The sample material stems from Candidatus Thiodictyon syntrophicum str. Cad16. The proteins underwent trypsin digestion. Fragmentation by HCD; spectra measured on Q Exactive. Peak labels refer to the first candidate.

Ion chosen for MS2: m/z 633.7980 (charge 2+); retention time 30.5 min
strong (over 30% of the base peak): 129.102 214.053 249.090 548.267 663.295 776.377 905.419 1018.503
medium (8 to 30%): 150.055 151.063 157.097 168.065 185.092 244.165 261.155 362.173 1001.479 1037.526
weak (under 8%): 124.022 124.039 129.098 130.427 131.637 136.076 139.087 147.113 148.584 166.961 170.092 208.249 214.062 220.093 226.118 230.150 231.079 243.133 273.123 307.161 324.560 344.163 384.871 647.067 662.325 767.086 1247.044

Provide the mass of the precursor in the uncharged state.
It is 1265.581 Da, since (m/z − 1.00728) × 2 gives that value.

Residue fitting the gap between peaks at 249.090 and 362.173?
The gap amounts to 113.083; the matching residue is leucine or isoleucine (L/I) at residue mass 113.084.

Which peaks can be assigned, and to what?
249.090 b2+
1018.503 y9+
905.419 y8+
548.267 y5+
129.102 y1-H2O+
776.377 y7+
663.295 y6+
261.155 y2+
362.173 b3+
185.092 b2-CH4SO+
1001.479 y9-NH3+
243.133 IE internal
231.079 b2-H2O+
344.163 b3-H2O+
147.113 y1+

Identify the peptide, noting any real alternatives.
TM(ox)IELDGTENK, probability 0.99